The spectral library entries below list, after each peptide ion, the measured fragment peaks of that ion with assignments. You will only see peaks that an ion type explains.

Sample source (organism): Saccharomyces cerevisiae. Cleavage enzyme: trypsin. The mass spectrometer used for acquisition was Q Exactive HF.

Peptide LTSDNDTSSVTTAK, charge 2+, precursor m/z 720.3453
BEGIN PEAKS
- (129.102,34.6) [y1-H2O]
- (130.086,17.1) [y1-NH3]
- (147.113,34.9) [y1]
- (157.061,9.1) [internal SS-H2O]
- (161.092,16.3) [internal TS-CO]
- (171.076,15.3) [internal TS-H2O]
- (175.071,10.0) [internal SS]
- (185.055,7.2) [internal SD-H2O]
- (187.144,100.0) [a2]
- (189.087,21.1) [internal TS]
- (197.128,48.6) [b2-H2O]
- (202.082,7.2) [internal DN-CO]
- (203.066,20.6) [internal SD]
- (215.139,49.7) [b2]
- (218.149,29.7) [y2]
- (230.076,13.6) [internal DN]
- (284.160,15.5) [b3-H2O]
- (286.103,10.7) [internal TSD-H2O]
- (299.098,7.5) [internal SDN-H2O]
- (304.114,11.3) [internal TSD]
- (317.109,7.1) [internal SDN]
- (319.196,38.3) [y3]
- (420.245,75.7) [y4]
- (432.136,15.7) [internal SDND]
- (519.316,20.3) [y5]
- (606.344,32.3) [y6]
- (693.376,53.9) [y7]
- (794.425,58.5) [y8]
- (891.436,6.8) [y9-H2O]
- (909.453,32.4) [y9]
- (1006.459,10.6) [y10-NH3]
- (1023.495,31.3) [y10]
- (1121.498,5.9) [b11]
- (1138.526,19.9) [y11]
- (1208.516,8.3) [y12-NH3]
- (1225.549,46.8) [y12]
END PEAKS
Match probability: 0.99